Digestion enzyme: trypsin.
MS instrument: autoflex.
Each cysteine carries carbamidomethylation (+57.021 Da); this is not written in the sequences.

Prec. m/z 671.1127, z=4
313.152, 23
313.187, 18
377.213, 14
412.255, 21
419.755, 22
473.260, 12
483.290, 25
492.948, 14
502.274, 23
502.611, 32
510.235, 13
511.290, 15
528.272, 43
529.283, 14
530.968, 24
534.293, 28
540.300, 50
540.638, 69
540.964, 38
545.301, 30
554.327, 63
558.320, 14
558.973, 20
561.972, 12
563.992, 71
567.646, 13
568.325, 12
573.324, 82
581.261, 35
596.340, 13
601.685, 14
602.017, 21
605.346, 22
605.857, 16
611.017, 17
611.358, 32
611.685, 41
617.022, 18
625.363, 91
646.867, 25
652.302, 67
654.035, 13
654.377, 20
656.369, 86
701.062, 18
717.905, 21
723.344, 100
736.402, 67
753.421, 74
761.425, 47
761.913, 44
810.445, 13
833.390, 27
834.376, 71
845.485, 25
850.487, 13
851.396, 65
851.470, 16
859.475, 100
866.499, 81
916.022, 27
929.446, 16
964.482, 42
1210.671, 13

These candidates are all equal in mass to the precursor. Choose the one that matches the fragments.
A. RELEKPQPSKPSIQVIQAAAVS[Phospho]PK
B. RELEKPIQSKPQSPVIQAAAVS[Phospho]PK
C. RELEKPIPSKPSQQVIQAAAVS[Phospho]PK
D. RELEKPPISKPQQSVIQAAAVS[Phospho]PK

RELEKPIQSKPQSPVIQAAAVS[Phospho]PK, option B. Matched b and y fragment ions: 16 for A, 21 for B, 17 for C and 18 for D.

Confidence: high, 99%
Peak labels: 313.152 [internal-PQS], 313.187 [y(3)-H3PO4], 377.213 [b(6)++], 412.255 [y(4)-H3PO4], 483.290 [y(5)-H3PO4], 510.235 [y(4)], 528.272 [b(4)], 534.293 [y(15)+++], 540.300 [b(14)+++], 540.638 [b(14)+++ isotope], 554.327 [y(6)-H3PO4], 573.324 [b(15)+++], 581.261 [y(5)], 596.340 [b(10)-H2O++], 605.346 [b(10)++], 611.017 [b(16)+++], 625.363 [y(7)-H3PO4], 652.302 [y(6)], 656.369 [b(5)], 701.062 [b(19)+++], 717.905 [b(12)++], 723.344 [y(7)], 736.402 [b(6)-NH3], 753.421 [b(6)], 761.425 [b(13)++], 833.390 [y(8)-H2O], 834.376 [y(8)-NH3], 850.487 [b(15)-H2O++], 851.396 [y(8)], 859.475 [b(15)++], 866.499 [b(7)], 916.022 [b(16)++], 964.482 [y(9)]